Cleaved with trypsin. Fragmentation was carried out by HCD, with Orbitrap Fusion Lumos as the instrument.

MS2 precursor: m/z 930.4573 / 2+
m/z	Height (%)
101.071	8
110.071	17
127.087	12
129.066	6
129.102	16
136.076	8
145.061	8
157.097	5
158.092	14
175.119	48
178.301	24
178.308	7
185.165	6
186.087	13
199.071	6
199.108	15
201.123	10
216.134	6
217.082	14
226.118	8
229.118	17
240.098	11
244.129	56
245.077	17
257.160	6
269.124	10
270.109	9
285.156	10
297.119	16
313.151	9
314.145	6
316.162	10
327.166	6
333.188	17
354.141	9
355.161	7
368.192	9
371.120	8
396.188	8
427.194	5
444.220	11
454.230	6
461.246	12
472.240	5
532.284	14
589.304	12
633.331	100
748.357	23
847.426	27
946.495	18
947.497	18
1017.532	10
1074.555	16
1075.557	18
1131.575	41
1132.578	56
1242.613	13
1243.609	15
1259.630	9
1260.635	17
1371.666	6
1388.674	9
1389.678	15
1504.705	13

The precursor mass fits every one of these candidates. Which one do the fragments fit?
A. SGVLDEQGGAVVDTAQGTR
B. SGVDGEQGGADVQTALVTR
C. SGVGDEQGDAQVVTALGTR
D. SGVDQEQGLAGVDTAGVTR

SGVLDEQGGAVVDTAQGTR (A). How many b and y ions match? 16 for A, 3 for B, 4 for C and 4 for D.

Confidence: 0.99
Ions assigned:
y1+	175.119
y3+	333.188
y4+	461.246
y5+	532.284
y6+	633.331
y7+	748.357
y8+	847.426
y9+	946.495
y10+	1017.532
y11+	1074.555
y12+	1131.575
y13+	1259.630
y14+	1388.674
b2+	145.061
b3+	244.129
b5+	472.240
y1-NH3+	158.092
y3-NH3+	316.162
y4-NH3+	444.220
y13-NH3+	1242.613
b3-H2O+	226.118
b5-H2O+	454.230
a3+	216.134
internal-GA	129.066
internal-GV-CO	129.102
internal-GV	157.097
internal-QG	186.087
internal-DT-H2O	199.071
internal-LD-CO	201.123
internal-DT	217.082
internal-LD	229.118
internal-DE	245.077
internal-GGAV	285.156
internal-QGGA	314.145
imm(Q)	101.071
y9+ isotope	947.497
y11+ isotope	1075.557
y12+ isotope	1132.578
y13-NH3+ isotope	1243.609